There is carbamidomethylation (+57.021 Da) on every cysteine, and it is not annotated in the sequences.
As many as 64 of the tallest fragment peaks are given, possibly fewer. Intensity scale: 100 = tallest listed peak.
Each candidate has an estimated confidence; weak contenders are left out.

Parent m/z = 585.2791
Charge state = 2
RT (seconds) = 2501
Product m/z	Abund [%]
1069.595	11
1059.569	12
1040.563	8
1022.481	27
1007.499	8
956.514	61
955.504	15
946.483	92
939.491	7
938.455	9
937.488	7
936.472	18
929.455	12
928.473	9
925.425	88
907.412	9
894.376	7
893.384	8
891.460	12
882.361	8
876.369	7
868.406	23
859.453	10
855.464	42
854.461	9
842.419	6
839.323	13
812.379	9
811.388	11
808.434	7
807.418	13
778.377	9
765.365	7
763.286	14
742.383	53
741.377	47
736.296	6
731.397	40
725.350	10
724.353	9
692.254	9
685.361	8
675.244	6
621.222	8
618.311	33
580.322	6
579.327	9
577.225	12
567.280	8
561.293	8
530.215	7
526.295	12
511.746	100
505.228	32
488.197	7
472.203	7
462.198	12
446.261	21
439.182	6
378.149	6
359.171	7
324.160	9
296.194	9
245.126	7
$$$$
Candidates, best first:
1. FPGGSYDDAIK (prob. 99%)
Molecular formula: C53H76N12O18 | Calculated monoisotopic mass: 1168.5401 Da | Error: +3.1 ppm | Explained intensity: 31% | Cleavages seen: 8 of 10 | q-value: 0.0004 | Precursor neutral mass: 1168.544 Da | Residues whose order the peaks leave open: A9-K11
What each peak is:
mz,ion
446.261,y4
561.293,y5
724.353,y6
811.388,y7
868.406,y8
925.425,y9
1022.481,y10
511.746,y10 2+
245.126,b2
359.171,b4
839.323,b8
907.412,y9-H2O
462.198,PGGSY internal
577.225,PGGSYD internal

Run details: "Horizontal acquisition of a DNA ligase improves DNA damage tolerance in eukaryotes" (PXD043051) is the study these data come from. Species of origin: Adineta vaga. Experimental condition: material: whole animal soluble protein extract. Digestion enzyme: trypsin. Mass spectrometer used: timsTOF Pro.